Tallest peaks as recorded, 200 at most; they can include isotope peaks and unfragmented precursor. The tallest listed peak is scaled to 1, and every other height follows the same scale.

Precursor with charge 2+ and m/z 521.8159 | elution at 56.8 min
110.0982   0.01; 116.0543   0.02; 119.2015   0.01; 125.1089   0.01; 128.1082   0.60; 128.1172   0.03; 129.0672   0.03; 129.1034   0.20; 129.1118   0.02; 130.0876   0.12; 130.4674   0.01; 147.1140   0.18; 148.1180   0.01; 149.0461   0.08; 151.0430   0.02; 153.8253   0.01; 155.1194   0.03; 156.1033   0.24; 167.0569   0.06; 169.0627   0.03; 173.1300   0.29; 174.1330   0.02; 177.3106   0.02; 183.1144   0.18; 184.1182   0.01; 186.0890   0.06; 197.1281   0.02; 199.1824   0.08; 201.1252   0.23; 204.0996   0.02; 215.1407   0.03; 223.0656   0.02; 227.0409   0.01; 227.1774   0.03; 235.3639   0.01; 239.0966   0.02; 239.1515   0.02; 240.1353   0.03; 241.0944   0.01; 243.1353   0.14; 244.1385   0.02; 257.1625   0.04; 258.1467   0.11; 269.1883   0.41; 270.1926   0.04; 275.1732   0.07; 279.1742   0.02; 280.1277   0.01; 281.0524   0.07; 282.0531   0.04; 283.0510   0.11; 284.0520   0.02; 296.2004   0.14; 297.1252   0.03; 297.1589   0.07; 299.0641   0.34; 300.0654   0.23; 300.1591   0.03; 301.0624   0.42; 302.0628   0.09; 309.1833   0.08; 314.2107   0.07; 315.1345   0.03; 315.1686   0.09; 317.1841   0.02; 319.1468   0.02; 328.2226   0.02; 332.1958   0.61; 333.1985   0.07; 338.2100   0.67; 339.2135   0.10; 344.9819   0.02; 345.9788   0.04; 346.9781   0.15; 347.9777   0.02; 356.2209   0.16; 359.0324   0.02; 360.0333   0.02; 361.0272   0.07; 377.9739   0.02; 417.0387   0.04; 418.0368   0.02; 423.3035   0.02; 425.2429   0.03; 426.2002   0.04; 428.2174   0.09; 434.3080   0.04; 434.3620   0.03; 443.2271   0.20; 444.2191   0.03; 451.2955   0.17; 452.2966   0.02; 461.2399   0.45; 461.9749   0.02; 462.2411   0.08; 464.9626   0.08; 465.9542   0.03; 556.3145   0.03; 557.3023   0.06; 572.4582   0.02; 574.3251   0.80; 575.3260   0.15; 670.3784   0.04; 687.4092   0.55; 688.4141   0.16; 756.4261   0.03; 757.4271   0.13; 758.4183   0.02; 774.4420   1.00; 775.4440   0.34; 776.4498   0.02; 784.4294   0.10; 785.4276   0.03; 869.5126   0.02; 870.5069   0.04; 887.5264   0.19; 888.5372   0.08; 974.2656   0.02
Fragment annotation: 128.11 a1, 129.10 y1-H2O, 130.09 y1-NH3, 147.11 y1, 148.12 y1 isotope, 156.10 b1, 173.13 int LS-CO, 174.13 int LS-CO isotope, 183.11 int LS-H2O, 184.12 int LS-H2O isotope, 186.09 int GQ, 199.18 int LL-CO, 201.13 int LS, 215.14 int LE-CO, 227.18 int LL, 243.14 int LE, 244.14 int LE isotope, 257.16 y2-H2O, 258.15 y2-NH3, 269.19 b2, 270.19 b2 isotope, 275.17 y2, 296.20 int LSL-H2O, 300.16 int LEG, 314.21 int LSL, 315.13 int EGQ, 315.17 y3-NH3, 328.22 a3, 332.20 y3, 333.20 y3 isotope, 338.21 b3-H2O, 339.21 b3-H2O isotope, 356.22 b3, 428.22 int LEGQ, 443.23 y4-H2O, 451.30 b4-H2O, 452.30 b4-H2O isotope, 461.24 y4, 462.24 y4 isotope, 556.31 y5-H2O, 557.30 y5-NH3, 574.33 y5, 575.33 y5 isotope, 670.38 y6-NH3, 687.41 y6, 688.41 y6 isotope, 756.43 y7-H2O, 774.44 y7, 775.44 y7 isotope, 776.45 y7 2nd isotope, 869.51 y8-H2O, 870.51 y8-NH3, 887.53 y8, 888.54 y8 isotope
Call: [+42.0106]-ILSLLEGQK
Conf.: 0.99
Could also be: none close
Elemental formula: C47H83N11O15
Calculated mass: 1041.6070 Da
Mass error: +9.8 ppm
Taxon: Homo sapiens
Residues whose order the peaks leave open: none

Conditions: Organism: Homo sapiens. The sample was digested using trypsin. Ions fragmented via HCD.